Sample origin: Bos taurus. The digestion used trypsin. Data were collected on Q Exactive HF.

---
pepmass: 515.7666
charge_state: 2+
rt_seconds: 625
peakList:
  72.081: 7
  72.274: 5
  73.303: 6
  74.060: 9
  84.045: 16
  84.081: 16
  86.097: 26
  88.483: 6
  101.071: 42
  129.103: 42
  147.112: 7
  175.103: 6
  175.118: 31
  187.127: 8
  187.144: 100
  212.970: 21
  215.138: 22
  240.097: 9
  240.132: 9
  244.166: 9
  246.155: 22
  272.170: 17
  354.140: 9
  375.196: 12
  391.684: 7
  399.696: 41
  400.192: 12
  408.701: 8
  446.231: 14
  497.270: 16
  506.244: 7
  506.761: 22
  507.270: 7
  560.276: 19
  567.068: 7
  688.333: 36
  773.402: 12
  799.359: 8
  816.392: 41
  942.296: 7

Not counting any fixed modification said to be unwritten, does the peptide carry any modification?
No, there is none to report.

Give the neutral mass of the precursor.
First m/z − 1.00728, then × 2: 1029.519 Da.

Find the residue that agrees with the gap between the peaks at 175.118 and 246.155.
The two peaks differ by 71.037; this matches alanine (A), residue mass 71.037.

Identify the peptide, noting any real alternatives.
TLQQNAEAR (99%)

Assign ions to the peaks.
175.12 → y1
246.16 → y2
375.20 → y3
446.23 → y4
560.28 → y5
688.33 → y6
816.39 → y7
408.70 → y7^2
215.14 → b2
799.36 → y7-NH3
399.70 → y7-H2O^2
74.06 → a1
187.14 → a2
506.76 → parent-H2O^2
84.05 → imm. E-H2O
86.10 → imm. L/I
101.07 → imm. Q

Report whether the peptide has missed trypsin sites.
No.

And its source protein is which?
BAG family molecular chaperone regulator 2 (BAG2, Q3ZBG5), residues 201 to 209.

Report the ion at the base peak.
m/z 187.144 is a2: the first 2 residues (TL), charge 1+, minus CO.

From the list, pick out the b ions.
b2.